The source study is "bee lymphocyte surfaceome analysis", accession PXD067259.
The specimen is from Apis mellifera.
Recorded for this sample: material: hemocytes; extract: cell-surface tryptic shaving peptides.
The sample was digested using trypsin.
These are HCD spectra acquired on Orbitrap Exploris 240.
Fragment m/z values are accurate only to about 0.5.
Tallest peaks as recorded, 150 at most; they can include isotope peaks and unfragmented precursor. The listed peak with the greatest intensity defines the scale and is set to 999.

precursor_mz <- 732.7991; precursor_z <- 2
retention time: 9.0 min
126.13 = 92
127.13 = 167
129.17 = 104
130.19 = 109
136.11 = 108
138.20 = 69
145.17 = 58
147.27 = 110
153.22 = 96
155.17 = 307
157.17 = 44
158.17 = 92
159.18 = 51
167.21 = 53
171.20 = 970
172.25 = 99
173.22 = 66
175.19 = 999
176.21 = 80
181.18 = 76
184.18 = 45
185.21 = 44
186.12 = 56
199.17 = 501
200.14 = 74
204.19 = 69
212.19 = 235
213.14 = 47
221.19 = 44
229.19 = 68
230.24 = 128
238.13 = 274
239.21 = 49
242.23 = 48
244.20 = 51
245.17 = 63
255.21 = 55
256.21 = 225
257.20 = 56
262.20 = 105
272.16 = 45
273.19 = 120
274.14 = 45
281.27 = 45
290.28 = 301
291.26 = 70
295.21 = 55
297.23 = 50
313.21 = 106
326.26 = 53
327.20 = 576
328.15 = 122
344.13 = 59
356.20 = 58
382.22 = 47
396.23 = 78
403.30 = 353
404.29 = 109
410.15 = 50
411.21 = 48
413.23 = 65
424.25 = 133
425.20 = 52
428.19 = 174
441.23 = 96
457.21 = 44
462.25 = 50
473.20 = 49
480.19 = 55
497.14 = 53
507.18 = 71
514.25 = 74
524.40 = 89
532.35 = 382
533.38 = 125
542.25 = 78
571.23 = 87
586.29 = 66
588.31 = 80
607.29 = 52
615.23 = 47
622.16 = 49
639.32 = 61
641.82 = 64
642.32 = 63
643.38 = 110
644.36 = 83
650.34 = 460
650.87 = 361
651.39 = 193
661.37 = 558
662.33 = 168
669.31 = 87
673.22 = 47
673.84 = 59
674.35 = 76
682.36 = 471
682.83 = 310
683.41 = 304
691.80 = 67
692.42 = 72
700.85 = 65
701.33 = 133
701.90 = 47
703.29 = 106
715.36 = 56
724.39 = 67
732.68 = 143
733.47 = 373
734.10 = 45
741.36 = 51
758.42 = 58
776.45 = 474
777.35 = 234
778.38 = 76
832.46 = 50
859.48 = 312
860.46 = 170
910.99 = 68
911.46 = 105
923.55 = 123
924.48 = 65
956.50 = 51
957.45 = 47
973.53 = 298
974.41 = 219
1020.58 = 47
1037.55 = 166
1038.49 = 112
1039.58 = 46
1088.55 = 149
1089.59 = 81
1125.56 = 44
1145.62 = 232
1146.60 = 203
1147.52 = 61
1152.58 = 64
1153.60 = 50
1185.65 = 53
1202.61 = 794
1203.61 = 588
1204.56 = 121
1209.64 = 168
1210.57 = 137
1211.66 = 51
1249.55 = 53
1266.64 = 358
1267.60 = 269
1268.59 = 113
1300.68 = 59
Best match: TPGGDNM(+15.99)DEEIDR
Estimated confidence: 99%
Modifications: oxidation on M7
Molecular formula: C56H89N17O27S
Theoretical neutral mass: 1463.5835 Da
Precursor error: +0.1 ppm
Intensity explained: 41%
Bond coverage: 12 of 12
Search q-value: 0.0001
Protein: Splicing factor 3B subunit 2 (726336, A0A7M7FZ10)
Residues: 501-513
Organism: Apis mellifera
Observed mass: 1463.584 Da
Matched peaks:
- 157.17: y1-H2O
- 158.17: y1-NH3
- 171.20: a2
- 175.19: y1
- 181.18: b2-H2O
- 199.17: b2
- 238.13: b3-H2O
- 256.21: b3
- 272.16: y2-H2O
- 273.19: y2-NH3
- 290.28: y2
- 295.21: b4-H2O
- 313.21: b4
- 403.30: y3
- 404.29: y3+i
- 410.15: b5-H2O
- 428.19: b5
- 532.35: y4
- 533.38: y4+i
- 542.25: b6
- 643.38: y5-H2O
- 661.37: y5
- 662.33: y5+i
- 682.36: y12^2
- 758.42: y6-H2O
- 776.45: y6
- 777.35: y6+i
- 923.55: y7
- 924.48: y7+i
- 1037.55: y8
- 1038.49: y8+i
- 1152.58: y9
- 1153.60: y9+i
- 1209.64: y10
- 1210.57: y10+i
- 1249.55: y11-NH3
- 1266.64: y11
- 1267.60: y11+i